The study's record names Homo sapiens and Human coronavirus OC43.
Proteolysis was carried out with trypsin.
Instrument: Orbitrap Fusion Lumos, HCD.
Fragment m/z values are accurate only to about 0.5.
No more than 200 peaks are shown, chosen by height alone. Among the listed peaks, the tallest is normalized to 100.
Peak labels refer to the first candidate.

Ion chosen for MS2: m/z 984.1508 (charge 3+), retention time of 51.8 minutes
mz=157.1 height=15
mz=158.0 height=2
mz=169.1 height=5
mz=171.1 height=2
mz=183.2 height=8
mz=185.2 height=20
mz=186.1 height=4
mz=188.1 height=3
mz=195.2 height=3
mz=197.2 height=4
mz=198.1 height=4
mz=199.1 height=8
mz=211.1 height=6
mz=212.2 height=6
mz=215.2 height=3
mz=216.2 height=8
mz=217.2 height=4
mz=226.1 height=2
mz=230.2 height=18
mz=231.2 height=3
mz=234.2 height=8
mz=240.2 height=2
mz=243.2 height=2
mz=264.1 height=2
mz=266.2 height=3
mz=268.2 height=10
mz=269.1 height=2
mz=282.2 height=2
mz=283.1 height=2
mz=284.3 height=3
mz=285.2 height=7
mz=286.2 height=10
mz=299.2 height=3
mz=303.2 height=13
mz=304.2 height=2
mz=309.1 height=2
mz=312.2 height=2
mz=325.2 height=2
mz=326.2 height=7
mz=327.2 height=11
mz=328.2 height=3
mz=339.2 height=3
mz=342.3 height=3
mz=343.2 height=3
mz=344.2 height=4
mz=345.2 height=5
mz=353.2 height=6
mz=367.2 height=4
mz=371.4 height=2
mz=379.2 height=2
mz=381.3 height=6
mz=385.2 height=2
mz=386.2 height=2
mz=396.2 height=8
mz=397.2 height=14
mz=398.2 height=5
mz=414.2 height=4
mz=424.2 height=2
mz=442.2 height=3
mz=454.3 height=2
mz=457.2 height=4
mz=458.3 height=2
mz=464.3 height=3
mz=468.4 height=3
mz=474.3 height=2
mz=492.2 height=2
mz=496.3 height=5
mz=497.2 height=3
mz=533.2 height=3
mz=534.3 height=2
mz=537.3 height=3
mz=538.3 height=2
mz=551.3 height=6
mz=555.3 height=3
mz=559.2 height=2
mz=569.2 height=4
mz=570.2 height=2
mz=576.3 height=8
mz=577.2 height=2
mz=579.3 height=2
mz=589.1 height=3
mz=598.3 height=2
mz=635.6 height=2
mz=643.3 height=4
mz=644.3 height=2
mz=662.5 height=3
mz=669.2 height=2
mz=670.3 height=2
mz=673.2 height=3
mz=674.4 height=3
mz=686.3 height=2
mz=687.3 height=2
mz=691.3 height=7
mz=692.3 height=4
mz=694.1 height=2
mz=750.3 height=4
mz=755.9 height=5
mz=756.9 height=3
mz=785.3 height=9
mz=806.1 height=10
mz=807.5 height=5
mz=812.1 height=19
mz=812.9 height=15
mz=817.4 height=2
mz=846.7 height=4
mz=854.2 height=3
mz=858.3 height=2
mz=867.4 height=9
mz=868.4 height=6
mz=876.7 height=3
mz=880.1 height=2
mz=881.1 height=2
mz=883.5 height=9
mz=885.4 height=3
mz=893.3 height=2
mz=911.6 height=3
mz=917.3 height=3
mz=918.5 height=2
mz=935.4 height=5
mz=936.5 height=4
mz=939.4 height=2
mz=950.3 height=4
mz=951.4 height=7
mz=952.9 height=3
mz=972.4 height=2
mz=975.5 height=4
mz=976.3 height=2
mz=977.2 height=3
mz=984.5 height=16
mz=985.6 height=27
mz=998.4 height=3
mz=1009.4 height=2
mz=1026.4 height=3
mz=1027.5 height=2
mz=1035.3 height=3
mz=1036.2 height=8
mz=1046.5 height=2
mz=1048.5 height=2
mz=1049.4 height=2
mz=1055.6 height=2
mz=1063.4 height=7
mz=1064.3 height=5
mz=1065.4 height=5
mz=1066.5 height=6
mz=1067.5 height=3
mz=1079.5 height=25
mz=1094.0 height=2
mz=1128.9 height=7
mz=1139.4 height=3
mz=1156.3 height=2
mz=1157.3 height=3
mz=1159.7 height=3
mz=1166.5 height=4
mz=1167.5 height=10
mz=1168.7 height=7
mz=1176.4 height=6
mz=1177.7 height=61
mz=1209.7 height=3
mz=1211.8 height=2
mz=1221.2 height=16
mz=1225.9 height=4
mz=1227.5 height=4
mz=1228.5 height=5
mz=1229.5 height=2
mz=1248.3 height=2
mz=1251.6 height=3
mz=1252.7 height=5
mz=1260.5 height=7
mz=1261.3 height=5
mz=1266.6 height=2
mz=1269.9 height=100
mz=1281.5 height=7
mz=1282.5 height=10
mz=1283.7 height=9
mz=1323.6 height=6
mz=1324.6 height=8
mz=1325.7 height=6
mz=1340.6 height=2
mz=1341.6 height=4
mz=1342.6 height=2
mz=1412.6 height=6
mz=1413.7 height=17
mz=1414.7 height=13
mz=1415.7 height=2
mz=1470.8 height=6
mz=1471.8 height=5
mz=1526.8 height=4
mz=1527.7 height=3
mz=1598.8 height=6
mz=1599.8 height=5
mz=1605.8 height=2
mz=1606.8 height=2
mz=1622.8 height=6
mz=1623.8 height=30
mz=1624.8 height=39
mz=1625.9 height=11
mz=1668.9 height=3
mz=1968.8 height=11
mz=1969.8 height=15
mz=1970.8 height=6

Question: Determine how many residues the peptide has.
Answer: Number of residues: 27.

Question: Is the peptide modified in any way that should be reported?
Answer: No.

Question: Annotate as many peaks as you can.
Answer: 157.1 (a2) | 185.2 (b2) | 268.2 (b3-H2O) | 286.2 (b3) | 303.2 (y2) | 396.2 (b4-H2O) | 397.2 (b4-NH3) | 398.2 (b4-NH3 isotope) | 414.2 (b4) | 576.3 (y5) | 577.2 (y5 isotope) | 598.3 (b6) | 691.3 (y6) | 692.3 (y6 isotope) | 785.3 (y21(3+)) | 935.4 (y8) | 1063.4 (y9) | 1064.3 (y9 isotope) | 1079.5 (b11) | 1166.5 (b12) | 1323.6 (y11) | 1470.8 (y12) | 1471.8 (y12 isotope) | 1598.8 (y13) | 1599.8 (y13 isotope) | 1968.8 (y17) | 1969.8 (y17 isotope)

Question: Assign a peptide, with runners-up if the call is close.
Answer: ALTQPSPVSTPSSVQFFLQEDDSADRK (near certain)

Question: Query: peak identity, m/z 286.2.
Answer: m/z 286.2, ion b3, the first 3 residues (ALT), charge 1+.

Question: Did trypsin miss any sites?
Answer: The enzyme failed to cut after R26, giving a count of 1.